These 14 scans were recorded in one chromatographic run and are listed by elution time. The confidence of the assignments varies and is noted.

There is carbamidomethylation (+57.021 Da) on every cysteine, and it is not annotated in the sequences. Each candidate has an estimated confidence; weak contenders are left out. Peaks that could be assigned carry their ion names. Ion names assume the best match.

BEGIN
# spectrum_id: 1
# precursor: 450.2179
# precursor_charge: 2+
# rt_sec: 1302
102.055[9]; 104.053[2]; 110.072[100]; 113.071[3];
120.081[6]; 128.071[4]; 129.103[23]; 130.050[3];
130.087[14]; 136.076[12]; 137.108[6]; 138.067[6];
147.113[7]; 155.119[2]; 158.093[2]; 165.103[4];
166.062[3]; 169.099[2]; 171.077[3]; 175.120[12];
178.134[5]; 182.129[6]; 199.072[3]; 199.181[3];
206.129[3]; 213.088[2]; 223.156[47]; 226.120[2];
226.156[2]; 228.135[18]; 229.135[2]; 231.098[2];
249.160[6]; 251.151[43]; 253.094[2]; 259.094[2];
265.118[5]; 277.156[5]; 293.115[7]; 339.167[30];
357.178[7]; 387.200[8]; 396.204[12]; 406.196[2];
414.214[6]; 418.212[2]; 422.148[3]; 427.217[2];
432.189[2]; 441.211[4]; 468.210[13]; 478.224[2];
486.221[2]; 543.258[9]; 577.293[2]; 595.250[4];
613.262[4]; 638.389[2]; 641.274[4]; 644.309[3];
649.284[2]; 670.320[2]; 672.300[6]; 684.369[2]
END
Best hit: unidentified

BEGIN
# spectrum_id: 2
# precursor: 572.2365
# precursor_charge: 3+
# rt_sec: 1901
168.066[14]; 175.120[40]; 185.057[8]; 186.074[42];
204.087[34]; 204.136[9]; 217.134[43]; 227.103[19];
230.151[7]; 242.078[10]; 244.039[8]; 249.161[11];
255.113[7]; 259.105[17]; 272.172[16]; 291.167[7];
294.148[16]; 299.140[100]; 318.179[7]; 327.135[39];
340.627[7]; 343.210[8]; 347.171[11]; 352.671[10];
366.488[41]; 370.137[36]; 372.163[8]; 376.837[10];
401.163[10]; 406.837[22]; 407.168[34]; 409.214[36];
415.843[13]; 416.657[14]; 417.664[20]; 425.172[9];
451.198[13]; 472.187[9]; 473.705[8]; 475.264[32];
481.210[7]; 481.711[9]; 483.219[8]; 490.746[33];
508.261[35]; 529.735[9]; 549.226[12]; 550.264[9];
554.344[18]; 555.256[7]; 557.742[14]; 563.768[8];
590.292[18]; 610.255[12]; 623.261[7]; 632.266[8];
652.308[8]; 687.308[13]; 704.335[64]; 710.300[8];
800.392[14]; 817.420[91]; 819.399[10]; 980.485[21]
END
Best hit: none found
A peptide near this m/z would explain some peaks: YYLNDKGDR/2 at m/z 572.27, with y1 at 175.120 | b2 at 327.135 | y4 at 475.264 | y5 at 590.292 | y6 at 704.335 | y7 at 817.420 | y8 at 980.485

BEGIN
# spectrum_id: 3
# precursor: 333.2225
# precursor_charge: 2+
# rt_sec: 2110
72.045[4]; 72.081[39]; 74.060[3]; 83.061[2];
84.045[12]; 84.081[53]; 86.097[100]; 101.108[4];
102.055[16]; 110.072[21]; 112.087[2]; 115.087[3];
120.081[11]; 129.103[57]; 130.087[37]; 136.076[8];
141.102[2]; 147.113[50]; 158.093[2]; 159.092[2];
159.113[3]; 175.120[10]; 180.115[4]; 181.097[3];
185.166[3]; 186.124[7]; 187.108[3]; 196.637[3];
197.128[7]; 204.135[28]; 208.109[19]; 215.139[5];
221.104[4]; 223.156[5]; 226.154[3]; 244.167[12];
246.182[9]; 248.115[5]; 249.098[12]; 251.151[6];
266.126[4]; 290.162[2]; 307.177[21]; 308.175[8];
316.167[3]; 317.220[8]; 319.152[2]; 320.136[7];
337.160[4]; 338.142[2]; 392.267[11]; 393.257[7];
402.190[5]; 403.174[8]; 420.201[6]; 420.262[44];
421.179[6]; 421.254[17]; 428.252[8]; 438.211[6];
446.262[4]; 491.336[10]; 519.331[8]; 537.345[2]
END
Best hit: unknown

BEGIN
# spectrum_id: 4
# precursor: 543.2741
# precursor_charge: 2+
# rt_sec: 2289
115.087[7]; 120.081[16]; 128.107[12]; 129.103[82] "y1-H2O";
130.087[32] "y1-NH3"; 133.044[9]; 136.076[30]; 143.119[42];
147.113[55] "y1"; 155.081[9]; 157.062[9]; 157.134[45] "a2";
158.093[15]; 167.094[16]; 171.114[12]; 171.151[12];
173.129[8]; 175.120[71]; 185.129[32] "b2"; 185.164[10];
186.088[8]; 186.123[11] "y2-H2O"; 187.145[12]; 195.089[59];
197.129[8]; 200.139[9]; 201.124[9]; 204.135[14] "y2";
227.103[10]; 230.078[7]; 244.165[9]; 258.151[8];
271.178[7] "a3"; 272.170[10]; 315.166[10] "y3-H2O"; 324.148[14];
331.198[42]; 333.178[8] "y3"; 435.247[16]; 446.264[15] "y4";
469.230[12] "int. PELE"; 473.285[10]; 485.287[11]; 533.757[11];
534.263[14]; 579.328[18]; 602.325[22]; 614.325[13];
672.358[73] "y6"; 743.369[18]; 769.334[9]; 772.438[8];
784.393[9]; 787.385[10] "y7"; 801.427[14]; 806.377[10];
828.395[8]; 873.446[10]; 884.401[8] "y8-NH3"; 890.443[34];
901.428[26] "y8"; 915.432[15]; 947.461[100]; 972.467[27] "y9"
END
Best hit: IANDPELEGK (high)
Theoretical neutral mass: 1084.5401 Da | Error: -5.9 ppm

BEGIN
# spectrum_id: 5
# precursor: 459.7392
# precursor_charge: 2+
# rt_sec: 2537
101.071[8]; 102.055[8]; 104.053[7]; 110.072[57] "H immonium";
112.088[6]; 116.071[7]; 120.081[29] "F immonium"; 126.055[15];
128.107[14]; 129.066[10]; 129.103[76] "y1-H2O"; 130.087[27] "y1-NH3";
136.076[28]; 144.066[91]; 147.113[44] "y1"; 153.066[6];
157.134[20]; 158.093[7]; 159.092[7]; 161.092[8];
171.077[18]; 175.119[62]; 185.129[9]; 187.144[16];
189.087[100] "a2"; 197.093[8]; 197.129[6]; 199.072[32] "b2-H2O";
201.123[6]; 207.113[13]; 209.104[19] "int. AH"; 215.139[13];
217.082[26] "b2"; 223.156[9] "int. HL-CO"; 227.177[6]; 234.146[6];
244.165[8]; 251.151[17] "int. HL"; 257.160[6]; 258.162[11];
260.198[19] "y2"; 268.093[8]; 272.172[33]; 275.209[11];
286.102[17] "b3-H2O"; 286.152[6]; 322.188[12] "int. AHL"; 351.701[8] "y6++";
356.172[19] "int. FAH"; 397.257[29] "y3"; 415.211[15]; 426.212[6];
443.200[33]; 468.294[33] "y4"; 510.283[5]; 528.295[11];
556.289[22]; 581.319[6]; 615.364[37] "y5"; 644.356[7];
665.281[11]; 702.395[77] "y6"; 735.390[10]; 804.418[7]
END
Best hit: DTSFAHLK (very high)
Theoretical neutral mass: 917.4607 Da | Error: +3.4 ppm

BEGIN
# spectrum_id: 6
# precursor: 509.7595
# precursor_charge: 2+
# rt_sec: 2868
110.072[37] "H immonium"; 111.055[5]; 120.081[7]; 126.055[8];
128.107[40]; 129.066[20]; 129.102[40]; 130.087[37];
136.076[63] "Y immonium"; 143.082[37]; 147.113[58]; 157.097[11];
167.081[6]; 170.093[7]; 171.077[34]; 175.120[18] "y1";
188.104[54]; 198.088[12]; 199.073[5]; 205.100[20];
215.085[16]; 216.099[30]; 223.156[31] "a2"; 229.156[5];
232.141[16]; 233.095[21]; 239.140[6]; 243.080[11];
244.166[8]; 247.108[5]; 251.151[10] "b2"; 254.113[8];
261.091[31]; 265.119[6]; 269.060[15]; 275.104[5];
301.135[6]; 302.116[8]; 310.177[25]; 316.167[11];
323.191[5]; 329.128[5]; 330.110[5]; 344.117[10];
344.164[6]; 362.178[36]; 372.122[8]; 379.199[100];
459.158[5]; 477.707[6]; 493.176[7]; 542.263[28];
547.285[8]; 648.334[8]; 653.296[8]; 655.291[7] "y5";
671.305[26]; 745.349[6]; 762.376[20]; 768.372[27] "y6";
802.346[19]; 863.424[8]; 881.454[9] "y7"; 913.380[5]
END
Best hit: HIIAYMDR (low)

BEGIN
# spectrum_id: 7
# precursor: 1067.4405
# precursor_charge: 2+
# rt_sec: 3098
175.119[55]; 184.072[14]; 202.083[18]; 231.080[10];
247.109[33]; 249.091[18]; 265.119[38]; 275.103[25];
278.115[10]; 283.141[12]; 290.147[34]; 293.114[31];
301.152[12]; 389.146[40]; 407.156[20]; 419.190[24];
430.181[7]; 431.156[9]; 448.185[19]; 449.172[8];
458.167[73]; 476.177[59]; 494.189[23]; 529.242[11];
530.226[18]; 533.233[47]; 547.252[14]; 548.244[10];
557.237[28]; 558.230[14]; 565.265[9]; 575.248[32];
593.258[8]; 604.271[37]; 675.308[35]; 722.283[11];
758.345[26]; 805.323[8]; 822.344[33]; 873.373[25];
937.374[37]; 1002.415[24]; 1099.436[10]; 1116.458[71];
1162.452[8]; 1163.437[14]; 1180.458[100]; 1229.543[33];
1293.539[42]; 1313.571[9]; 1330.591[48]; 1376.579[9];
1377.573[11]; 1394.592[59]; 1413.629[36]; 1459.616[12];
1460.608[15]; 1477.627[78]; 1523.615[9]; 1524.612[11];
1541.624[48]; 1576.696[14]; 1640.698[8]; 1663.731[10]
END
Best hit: unknown

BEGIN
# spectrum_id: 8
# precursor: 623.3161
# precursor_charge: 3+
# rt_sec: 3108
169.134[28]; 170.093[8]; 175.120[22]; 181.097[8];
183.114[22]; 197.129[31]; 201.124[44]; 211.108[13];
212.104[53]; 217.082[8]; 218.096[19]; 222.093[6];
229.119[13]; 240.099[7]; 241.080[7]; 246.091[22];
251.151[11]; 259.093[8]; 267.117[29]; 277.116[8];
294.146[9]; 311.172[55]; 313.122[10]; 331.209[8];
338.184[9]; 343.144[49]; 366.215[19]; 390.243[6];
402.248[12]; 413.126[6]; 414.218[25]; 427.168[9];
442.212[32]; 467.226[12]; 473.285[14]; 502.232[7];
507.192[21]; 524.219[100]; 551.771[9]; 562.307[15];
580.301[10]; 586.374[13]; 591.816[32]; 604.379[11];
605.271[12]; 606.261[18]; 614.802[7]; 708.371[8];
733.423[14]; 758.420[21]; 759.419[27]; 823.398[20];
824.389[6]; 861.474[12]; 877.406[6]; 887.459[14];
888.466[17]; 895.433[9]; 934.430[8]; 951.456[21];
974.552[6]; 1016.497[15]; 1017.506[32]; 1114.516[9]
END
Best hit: no reliable match
A peptide near this m/z would explain some peaks: EVEEGDLAAGVR/2 at m/z 622.81, with y1 at 175.120 | b2 at 229.119 | y3 at 331.209 | y4 at 402.248 | y5 at 473.285 | y8 at 758.420 | y9 at 887.459 | y10 at 1016.497

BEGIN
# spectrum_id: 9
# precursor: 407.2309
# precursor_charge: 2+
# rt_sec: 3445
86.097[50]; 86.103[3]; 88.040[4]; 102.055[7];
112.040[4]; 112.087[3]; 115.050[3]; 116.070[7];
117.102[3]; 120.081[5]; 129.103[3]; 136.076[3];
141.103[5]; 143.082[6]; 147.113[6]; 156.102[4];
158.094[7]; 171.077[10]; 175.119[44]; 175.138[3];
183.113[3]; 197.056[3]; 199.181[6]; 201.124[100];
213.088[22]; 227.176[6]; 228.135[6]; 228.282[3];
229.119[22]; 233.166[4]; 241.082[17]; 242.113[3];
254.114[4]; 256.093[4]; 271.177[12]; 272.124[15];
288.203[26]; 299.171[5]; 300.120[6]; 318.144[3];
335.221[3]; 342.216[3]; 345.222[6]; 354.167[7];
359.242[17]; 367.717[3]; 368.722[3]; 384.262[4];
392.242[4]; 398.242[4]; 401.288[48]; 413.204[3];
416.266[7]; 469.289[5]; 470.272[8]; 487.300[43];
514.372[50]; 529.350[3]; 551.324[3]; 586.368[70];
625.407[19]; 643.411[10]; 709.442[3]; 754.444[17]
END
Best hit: not identified

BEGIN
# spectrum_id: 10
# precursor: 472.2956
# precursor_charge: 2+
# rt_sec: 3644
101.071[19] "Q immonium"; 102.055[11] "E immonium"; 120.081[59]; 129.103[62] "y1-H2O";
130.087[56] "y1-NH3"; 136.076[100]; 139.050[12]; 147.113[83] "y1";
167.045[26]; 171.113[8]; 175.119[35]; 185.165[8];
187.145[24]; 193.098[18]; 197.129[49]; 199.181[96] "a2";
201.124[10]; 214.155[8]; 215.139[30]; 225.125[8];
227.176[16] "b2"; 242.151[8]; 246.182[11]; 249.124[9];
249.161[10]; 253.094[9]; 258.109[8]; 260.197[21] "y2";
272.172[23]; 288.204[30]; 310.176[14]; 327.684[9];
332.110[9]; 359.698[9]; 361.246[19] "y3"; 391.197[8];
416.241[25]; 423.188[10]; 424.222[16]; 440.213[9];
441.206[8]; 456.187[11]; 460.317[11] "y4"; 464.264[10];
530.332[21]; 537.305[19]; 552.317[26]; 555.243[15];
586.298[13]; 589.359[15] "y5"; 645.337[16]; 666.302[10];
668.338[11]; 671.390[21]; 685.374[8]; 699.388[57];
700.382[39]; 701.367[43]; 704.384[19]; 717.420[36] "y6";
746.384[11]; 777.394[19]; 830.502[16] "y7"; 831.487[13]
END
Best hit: LLQEVTIK (very high)
Theoretical neutral mass: 942.5750 Da | Error: +1.8 ppm

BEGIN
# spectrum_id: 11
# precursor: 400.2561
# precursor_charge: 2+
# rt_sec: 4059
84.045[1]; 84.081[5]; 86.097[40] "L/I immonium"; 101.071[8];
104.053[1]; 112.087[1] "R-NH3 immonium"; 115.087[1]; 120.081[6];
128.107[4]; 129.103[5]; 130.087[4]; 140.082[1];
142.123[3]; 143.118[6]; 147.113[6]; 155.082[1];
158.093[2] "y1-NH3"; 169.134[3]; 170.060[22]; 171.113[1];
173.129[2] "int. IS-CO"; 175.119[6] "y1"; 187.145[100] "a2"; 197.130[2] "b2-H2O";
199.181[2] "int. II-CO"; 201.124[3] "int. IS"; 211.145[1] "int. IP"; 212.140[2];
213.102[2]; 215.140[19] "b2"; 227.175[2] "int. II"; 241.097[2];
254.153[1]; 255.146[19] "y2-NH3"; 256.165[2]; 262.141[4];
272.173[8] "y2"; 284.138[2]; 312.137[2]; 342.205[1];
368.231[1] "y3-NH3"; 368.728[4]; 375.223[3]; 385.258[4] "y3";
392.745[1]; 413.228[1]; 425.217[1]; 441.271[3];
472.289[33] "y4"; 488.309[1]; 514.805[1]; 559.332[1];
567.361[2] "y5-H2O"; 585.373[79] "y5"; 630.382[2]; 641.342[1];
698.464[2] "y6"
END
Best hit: TIISIPR (high)
Theoretical neutral mass: 798.4963 Da | Error: +1.6 ppm

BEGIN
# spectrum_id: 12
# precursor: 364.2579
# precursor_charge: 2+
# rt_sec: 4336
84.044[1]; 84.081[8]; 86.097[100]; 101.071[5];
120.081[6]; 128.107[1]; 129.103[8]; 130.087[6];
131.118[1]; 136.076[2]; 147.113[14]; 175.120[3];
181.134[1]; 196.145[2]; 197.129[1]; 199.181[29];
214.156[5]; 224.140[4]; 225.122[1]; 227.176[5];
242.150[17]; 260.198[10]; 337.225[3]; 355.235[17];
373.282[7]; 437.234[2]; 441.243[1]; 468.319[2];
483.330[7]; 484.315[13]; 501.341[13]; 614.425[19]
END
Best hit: no peptide assigned

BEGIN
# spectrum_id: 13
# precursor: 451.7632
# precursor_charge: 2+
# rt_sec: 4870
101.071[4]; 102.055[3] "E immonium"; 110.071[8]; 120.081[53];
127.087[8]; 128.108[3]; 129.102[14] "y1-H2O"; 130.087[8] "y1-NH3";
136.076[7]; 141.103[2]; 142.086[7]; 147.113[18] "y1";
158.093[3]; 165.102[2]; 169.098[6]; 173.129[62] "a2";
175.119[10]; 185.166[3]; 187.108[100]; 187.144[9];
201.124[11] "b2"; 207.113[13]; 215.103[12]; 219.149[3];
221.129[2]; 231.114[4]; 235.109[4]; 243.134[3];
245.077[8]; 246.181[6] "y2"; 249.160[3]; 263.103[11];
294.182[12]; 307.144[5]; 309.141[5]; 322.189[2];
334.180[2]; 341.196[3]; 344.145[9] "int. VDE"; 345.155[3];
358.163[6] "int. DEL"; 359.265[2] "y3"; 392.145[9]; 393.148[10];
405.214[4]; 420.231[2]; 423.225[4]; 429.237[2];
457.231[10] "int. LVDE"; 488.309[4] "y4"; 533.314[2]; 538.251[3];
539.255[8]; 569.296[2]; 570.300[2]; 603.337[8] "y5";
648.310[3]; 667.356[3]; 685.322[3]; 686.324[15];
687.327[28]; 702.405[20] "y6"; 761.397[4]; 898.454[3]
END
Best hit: SLVDELVK (high)
Theoretical neutral mass: 901.5120 Da | Error: -0.2 ppm

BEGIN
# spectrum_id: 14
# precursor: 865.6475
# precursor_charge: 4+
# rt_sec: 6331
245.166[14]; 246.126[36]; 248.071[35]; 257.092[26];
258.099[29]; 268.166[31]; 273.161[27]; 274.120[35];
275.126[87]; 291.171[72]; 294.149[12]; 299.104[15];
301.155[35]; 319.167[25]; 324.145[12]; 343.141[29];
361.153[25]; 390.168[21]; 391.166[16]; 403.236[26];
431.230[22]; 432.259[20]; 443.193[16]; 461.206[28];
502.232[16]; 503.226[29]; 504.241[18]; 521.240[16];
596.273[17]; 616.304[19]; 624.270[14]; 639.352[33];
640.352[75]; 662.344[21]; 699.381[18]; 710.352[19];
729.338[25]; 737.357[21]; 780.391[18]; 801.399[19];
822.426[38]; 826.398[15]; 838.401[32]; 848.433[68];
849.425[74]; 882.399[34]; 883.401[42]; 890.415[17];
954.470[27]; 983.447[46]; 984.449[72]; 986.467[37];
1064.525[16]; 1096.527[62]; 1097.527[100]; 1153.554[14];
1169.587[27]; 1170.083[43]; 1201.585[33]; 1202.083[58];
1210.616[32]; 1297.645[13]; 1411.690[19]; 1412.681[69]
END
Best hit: no confident match

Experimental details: Organism: Bombyx mori. Conditions of this sample: material: whole animal; time: pupa, day 3 post-pupation; stage: pupa. Proteins were cut into peptides with trypsin. Spectra were acquired by HCD fragmentation; the instrument was Orbitrap Exploris 480.